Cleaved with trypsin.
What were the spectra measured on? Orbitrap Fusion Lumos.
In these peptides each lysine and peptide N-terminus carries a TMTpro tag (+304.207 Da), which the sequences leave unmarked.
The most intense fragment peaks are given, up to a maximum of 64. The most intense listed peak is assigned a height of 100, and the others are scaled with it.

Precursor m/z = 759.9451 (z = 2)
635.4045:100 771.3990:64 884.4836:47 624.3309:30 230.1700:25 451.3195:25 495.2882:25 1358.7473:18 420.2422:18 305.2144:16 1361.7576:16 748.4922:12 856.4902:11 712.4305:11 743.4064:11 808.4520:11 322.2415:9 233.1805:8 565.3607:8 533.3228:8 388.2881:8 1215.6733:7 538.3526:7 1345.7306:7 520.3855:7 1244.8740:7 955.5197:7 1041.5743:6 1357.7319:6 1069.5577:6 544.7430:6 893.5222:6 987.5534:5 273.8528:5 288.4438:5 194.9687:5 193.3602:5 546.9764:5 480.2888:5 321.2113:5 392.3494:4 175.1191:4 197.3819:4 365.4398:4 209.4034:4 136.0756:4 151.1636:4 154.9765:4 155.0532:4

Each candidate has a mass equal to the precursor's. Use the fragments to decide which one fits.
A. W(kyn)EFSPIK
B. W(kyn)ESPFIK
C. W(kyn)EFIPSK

The peptide is W(kyn)EFIPSK (C). Matched b and y ions by option: 5 for A, 3 for B and 8 for C.

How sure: good
Fragment matches: 305.2144 = intact tag, 451.3195 = y1, 495.2882 = b1, 538.3526 = y2, 624.3309 = b2, 635.4045 = y3, 743.4064 = a3, 748.4922 = y4, 771.3990 = b3, 856.4902 = a4, 884.4836 = b4